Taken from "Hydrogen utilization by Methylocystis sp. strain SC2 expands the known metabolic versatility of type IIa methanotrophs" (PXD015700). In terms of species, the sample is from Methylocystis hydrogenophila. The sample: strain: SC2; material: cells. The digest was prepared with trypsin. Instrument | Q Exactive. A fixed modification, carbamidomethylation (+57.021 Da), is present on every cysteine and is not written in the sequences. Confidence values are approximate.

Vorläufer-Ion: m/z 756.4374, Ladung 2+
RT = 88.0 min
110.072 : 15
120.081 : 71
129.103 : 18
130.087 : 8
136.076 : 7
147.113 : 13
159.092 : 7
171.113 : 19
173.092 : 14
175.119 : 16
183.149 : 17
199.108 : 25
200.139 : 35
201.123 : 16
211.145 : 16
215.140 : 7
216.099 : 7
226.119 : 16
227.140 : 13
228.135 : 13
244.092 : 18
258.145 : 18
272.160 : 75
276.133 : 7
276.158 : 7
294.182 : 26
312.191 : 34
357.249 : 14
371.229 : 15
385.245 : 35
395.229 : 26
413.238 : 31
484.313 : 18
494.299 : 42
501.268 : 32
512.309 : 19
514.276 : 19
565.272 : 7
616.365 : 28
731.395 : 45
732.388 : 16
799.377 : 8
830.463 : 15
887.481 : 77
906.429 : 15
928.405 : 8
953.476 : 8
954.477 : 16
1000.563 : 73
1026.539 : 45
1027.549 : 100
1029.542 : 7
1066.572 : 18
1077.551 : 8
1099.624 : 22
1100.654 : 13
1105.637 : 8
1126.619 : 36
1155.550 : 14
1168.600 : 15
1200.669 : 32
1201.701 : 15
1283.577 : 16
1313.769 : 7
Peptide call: TPLTVIGVDGGLLEK
Confidence in the match: very strong, 99%
Next best: n/a
Monoisotopic mass: 1510.8607 Da
Intensity explained: 48%
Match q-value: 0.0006
Explained peaks:
110.072 : 15 [unknown]
120.081 : 71 [unknown]
129.103 : 18 [y1-H2O]
130.087 : 8 [y1-NH3]
136.076 : 7 [unknown]
147.113 : 13 [y1]
159.092 : 7 [unknown]
171.113 : 19 [a2]
173.092 : 14 [unknown]
175.119 : 16 [unknown]
183.149 : 17 [internal-PL-CO]
199.108 : 25 [b2]
200.139 : 35 [unknown]
201.123 : 16 [internal-TV]
211.145 : 16 [internal-PL]
215.140 : 7 [internal-LT]
216.099 : 7 [unknown]
226.119 : 16 [unknown]
227.140 : 13 [unknown]
228.135 : 13 [internal-GGL]
244.092 : 18 [unknown]
258.145 : 18 [y2-H2O]
272.160 : 75 [unknown]
276.133 : 7 [unknown]
276.158 : 7 [y2]
294.182 : 26 [b3-H2O]
312.191 : 34 [b3]
357.249 : 14 [unknown]
371.229 : 15 [y3-H2O]
385.245 : 35 [unknown]
395.229 : 26 [b4-H2O]
413.238 : 31 [b4]
484.313 : 18 [y4-H2O]
494.299 : 42 [b5-H2O]
501.268 : 32 [unknown]
512.309 : 19 [b5]
514.276 : 19 [unknown]
565.272 : 7 [unknown]
616.365 : 28 [y6]
731.395 : 45 [y7]
732.388 : 16 [unknown]
799.377 : 8 [unknown]
830.463 : 15 [y8]
887.481 : 77 [y9]
906.429 : 15 [unknown]
928.405 : 8 [unknown]
953.476 : 8 [unknown]
954.477 : 16 [unknown]
1000.563 : 73 [y10]
1026.539 : 45 [unknown]
1027.549 : 100 [unknown]
1029.542 : 7 [unknown]
1066.572 : 18 [unknown]
1077.551 : 8 [unknown]
1099.624 : 22 [y11]
1100.654 : 13 [unknown]
1105.637 : 8 [b12-H2O]
1126.619 : 36 [unknown]
1155.550 : 14 [unknown]
1168.600 : 15 [unknown]
1200.669 : 32 [y12]
1201.701 : 15 [unknown]
1283.577 : 16 [unknown]
1313.769 : 7 [y13]
Likely co-fragmented peptide: SALIVPIDLSPQEK, charge 2, m/z 755.43; its peaks: 272.160 b3 | 385.245 b4 | 501.268 y4 | 1026.539 y9